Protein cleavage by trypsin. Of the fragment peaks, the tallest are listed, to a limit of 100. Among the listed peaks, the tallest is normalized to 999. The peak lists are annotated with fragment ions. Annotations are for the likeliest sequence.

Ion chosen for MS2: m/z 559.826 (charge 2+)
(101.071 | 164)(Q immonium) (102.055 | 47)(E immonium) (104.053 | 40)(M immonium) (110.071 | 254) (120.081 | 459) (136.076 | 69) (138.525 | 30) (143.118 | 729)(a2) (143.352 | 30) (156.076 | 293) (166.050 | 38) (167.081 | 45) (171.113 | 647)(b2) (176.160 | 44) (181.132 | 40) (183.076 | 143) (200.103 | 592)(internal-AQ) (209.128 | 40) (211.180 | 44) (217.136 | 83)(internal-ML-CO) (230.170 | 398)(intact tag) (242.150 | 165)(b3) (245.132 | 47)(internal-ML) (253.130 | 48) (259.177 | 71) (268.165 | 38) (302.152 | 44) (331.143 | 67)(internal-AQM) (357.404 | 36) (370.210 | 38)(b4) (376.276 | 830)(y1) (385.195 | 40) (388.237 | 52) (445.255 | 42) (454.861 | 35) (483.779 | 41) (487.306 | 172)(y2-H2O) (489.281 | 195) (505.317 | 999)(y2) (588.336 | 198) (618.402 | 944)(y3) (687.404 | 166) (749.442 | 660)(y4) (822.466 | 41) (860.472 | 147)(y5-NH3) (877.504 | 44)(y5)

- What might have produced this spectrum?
  1. GIAQMLEK(+229.16) (confident, 99%)

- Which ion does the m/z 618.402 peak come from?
  Peak m/z 618.402 -> y3: the last 3 residues (LEK), charge 1+.

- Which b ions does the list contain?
  b2, b3 and b4.

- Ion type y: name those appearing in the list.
  y1, y2, y3, y4 and y5.

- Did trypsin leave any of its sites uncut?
  No, none.